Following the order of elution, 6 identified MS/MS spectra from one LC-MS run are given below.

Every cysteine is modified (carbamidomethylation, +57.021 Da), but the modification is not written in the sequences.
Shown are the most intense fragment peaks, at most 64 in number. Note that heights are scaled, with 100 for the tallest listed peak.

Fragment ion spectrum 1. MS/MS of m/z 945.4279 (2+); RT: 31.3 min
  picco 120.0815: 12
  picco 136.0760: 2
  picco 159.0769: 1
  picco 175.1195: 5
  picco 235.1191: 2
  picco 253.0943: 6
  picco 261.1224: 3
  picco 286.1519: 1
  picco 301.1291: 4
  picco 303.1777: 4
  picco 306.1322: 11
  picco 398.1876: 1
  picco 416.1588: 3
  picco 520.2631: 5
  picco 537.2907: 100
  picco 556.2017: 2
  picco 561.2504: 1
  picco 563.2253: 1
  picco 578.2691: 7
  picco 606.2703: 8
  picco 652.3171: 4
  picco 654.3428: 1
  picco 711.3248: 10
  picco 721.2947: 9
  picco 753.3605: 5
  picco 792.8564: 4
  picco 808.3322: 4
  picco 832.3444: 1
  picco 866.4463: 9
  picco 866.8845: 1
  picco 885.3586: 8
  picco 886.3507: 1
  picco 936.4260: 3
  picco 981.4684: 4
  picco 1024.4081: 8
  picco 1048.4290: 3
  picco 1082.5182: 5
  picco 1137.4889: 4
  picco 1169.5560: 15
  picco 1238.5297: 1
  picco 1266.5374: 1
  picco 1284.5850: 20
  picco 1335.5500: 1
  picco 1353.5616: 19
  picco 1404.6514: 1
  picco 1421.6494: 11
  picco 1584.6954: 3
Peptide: SAFYHDSTDITDPHQR
Confidence in the match: 0.99
Close rivals: none close
Modified residues: none
Backbone bonds with an ion: 13 of 15
Species: Brucella abortus
Termini: one end was not made by the enzyme
Ion assignments: imm(F) 120.08, imm(Y) 136.08, b2+ 159.08, y1+ 175.12, internal PH 235.12, internal HD 253.09, y2-NH3+ 286.15, internal YH 301.13, y2+ 303.18, internal YHD 416.16, y4-NH3+ 520.26, y4+ 537.29, internal FYHD 563.23, a5+ 578.27, b5+ 606.27, y5+ 652.32, y12++ 711.32, b6+ 721.29, y6+ 753.36, y13++ 792.86, b7+ 808.33, y7+ 866.45, precursor-H2O++ 936.43, y8+ 981.47, b9+ 1024.41, y9+ 1082.52, b10+ 1137.49, y10+ 1169.56, b11+ 1238.53, y11+ 1284.59, b12-H2O+ 1335.55, b12+ 1353.56, y12+ 1421.65, y13+ 1584.70

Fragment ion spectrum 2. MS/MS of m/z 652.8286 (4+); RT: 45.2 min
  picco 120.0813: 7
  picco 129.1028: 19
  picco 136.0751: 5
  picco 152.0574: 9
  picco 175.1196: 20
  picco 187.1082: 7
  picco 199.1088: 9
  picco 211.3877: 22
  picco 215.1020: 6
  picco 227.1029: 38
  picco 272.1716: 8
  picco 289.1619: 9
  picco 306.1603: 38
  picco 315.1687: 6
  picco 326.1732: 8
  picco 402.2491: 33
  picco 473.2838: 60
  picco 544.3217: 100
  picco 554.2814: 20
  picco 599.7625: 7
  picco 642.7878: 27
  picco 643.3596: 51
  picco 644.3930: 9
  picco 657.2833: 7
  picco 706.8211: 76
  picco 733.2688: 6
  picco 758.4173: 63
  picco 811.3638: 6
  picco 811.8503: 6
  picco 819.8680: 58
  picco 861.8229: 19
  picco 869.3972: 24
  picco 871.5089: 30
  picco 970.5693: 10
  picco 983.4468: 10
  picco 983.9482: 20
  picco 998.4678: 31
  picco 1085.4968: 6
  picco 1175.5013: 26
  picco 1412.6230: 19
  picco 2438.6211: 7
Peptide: VN(deam)AGPNHQHEAQQPEVLDVAALNR
Confidence in the match: 0.95
Close rivals: none close
Modified residues: deamidation on N2
Backbone bonds with an ion: 13 of 23
Species: Brucella abortus
Ion assignments: y1+ 175.12, a2+ 187.11, internal PE-CO 199.11, b2+ 215.10, internal PE 227.10, y2+ 289.16, internal PEV 326.17, y3+ 402.25, y4+ 473.28, y5+ 544.32, internal PEVLD 554.28, b12++ 642.79, b13++ 706.82, y7+ 758.42, b15-NH3++ 811.36, b15++ 819.87, b16++ 869.40, y8+ 871.51, y9+ 970.57, b18++ 983.45, b18++ iso1 983.95, b10+ 1085.50, b13+ 1412.62

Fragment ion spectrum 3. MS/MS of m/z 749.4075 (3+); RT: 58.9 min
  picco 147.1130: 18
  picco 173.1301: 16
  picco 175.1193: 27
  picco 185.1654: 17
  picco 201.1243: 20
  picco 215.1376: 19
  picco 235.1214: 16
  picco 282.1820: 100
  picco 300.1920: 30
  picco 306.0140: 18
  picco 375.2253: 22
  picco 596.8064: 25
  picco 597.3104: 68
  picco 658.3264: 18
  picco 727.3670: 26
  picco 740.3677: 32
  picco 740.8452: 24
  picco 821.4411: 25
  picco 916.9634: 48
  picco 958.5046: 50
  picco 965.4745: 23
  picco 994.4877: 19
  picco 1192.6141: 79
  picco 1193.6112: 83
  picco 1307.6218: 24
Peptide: LSVIGNGVVVDPHHFVAEVEK at M+1
Confidence in the match: 0.90
Close rivals: none close
Modified residues: none
Backbone bonds with an ion: 9 of 20
Species: Brucella abortus
Ion assignments: y1+ 147.11, a2+ 173.13, b2+ 201.12, internal PH 235.12, b3-H2O+ 282.18, b3+ 300.19, y3+ 375.23, y10++ 596.81, y10++ iso1 597.31, y7+ 821.44, y17++ 916.96, y8+ 958.50, y10+ 1192.61, y10+ iso1 1193.61, y11+ 1307.62

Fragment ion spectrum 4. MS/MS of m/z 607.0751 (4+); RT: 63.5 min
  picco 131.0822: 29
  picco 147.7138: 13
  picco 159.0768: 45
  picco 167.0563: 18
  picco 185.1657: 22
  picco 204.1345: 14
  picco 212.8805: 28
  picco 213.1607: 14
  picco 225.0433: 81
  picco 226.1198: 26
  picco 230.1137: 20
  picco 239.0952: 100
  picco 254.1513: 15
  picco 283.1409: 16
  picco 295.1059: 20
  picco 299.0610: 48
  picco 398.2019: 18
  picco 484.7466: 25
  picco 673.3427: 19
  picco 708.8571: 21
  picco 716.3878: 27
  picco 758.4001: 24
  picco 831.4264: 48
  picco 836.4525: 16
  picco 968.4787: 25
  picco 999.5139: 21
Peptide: SAALSVPQGVVATYIHN(deam)GVADGLGK
Confidence in the match: 0.90
Close rivals: none close
Modified residues: deamidation on N17
Backbone bonds with an ion: 10 of 24
Species: Brucella abortus
Ion assignments: a2+ 131.08, b2+ 159.08, y2+ 204.13, internal PQ 226.12, b3+ 230.11, internal PQG 283.14, y10++ 484.75, y13++ 673.34, y14++ 708.86, y8+ 716.39, y15++ 758.40, y9+ 831.43, y17++ 836.45, y10+ 968.48

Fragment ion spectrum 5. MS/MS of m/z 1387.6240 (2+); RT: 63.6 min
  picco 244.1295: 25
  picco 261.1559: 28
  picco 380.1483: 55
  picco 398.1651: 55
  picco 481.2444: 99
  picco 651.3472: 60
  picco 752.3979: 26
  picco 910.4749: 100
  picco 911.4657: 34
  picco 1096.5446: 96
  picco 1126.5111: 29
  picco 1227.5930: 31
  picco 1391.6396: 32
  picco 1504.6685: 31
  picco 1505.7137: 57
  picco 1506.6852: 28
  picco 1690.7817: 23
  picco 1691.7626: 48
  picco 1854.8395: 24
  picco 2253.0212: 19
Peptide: AATYDPGNEYSVNYMWGTTGIGYNK at M+2
Confidence in the match: 0.85
Close rivals: none close
Modified residues: none
Backbone bonds with an ion: 10 of 24
Species: Brucella abortus
Ion assignments: b3+ 244.13, y2+ 261.16, internal TYD 380.15, internal PGNE 398.17, y4+ 481.24, y6+ 651.35, y7+ 752.40, y9+ 910.47, y10+ 1096.54, y11+ 1227.59, y13+ 1504.67, y15+ 1690.78

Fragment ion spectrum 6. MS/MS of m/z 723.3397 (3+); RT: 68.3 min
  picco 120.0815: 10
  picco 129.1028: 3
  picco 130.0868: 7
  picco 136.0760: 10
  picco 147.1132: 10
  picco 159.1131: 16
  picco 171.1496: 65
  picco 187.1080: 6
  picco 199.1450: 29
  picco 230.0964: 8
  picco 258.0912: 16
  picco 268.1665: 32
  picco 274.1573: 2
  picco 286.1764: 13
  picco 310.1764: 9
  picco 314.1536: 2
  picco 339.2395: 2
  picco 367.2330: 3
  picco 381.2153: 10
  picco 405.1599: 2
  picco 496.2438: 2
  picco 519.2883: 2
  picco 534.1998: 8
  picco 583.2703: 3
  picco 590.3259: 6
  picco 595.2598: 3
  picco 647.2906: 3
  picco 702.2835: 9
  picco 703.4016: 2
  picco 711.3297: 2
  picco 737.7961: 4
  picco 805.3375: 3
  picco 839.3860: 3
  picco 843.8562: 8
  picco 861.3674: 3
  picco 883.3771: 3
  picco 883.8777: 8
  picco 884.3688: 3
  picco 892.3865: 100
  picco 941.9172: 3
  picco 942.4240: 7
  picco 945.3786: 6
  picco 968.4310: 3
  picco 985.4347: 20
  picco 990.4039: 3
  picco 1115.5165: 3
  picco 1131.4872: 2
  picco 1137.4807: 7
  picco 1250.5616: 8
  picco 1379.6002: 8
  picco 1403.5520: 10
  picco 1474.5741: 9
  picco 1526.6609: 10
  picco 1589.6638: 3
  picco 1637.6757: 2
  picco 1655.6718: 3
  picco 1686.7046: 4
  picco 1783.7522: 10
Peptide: VVSVPCFELFEQQSDAYK plus a sodium ion in place of a proton (+21.982 Da), site not determined
Confidence in the match: 0.90
Close rivals: none close
Species: Brucella abortus
Ion assignments: imm(F) 120.08, y1-H2O+ 129.10, y1-NH3+ 130.09, imm(Y) 136.08, y1+ 147.11, internal VS-CO 159.11, a2+ 171.15, internal VS 187.11, b2+ 199.15, internal PC-CO 230.10, internal PC 258.09, b3-H2O+ 268.17, b3+ 286.18, y2+ 310.18, b4-H2O+ 367.23, y3+ 381.22, internal PCF 405.16, y4+ 496.24, internal PCFE 534.20, y5+ 583.27, y6+ 711.33, y7+ 839.39, y13++ 843.86, y14-H2O++ 883.38, y14-NH3++ 883.88, y14++ 892.39, y15++ 941.92, y16++ 985.43, y8+ 990.40, y9+ 1137.48, y10+ 1250.56, y11+ 1379.60, y12+ 1526.66, y13+ 1686.70, y14+ 1783.75

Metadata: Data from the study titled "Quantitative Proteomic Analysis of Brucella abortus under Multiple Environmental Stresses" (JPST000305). Origin (species): Brucella abortus. Cells were washed, sonicated in lysis buffer, then proteins were reduced, alkylated and trypsin-digested in solution. Nano-LC C18, 195 min gradient, Q Exactive HF, data-dependent top-15 HCD, label-free quantification with Proteome Discoverer/SEQUEST. Sample conditions: strain: 104-M; material: cells. The peptides result from digestion with trypsin.